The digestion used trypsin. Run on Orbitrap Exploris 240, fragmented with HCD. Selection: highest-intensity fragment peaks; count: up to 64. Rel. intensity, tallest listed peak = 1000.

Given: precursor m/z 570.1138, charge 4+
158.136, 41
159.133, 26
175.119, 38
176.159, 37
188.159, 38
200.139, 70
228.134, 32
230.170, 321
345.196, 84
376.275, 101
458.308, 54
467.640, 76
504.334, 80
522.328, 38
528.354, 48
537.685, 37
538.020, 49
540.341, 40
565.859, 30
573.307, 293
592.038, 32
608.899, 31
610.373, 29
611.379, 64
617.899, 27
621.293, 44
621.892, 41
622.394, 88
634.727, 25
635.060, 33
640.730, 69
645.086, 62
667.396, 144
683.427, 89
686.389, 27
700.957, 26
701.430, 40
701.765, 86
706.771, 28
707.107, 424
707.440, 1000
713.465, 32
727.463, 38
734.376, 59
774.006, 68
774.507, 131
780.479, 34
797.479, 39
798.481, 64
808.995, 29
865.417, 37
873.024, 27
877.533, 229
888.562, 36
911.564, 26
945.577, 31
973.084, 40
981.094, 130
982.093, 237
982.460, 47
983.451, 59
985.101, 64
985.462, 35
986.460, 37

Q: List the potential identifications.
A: [TMT6plex]-DLDLK[TMT6plex]K[TMT6plex]PIYQK[TMT6plex] [near certain, 99%]

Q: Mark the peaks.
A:
- 230.170: cleaved tag
- 573.307: b3
- 877.533: y5
- 667.396: y3
- 376.275: y1
- 345.196: b1
- 504.334: y2
- 467.640: b6+++
- 645.086: y10+++
- 538.020: b8+++ isotope
- 522.328: b5++
- 537.685: b8+++
- 780.479: y4
- 635.060: b10+++ isotope
- 592.038: b9+++
- 565.859: p-NH3++++
- 686.389: b4
- 617.899: y6++
- 700.957: b6++
- 634.727: b10+++

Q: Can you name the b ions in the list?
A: b1, b3, b4, b5, b6, b8, b9 and b10.

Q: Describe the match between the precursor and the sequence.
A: The error is -0.8 ppm, given a calculated m/z of 570.1143.